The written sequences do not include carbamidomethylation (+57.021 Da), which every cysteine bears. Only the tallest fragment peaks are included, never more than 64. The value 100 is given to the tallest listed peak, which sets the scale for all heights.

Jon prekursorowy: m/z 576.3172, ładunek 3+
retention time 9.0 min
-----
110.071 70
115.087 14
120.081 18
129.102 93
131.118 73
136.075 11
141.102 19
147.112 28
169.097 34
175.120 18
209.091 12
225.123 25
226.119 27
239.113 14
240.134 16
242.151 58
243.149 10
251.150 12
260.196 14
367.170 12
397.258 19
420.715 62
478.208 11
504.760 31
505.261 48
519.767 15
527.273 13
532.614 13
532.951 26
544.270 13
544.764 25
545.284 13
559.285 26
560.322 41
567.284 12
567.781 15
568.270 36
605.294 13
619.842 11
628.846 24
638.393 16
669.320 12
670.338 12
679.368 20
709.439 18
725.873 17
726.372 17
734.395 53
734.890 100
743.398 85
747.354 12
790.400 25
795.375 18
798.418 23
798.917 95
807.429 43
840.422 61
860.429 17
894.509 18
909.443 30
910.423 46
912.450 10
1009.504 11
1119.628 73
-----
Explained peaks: 110.071: imm. H; 129.102: y1-H2O; 147.112: y1; 225.123: b2-NH3; 226.119: int(PQ); 239.113: int(TH); 242.151: b2; 251.150: int(IH); 260.196: y2; 367.170: int(QTH); 397.258: y3; 545.284: b10 2+; 560.322: y10 2+; 628.846: y11 2+; 638.393: y5; 679.368: y12 2+; 709.439: y6; 725.873: b13-NH3 2+; 726.372: b13-NH3 2+ 13C; 734.395: y13-H2O 2+; 734.890: y13-NH3 2+; 743.398: y13 2+; 798.418: y14-H2O 2+; 798.917: y14-NH3 2+; 807.429: y14 2+; 894.509: y8; 1119.628: y10
Suggested sequence: LQQTHPQNAAQIHLK (secure)
Formula: C75H123N25O22
Error: +1.3 ppm
Share of listed intensity explained: 55%
Measured neutral mass: 1725.930 Da

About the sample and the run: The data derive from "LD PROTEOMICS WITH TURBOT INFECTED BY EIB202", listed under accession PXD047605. The sample comes from Scophthalmus maximus. Experimental condition: material: liver lipid droplets; time: 48 hours post-injection; treatment: PBS injection (control). Protease for the digest: trypsin. How were the spectra acquired? On Q Exactive HF, using HCD.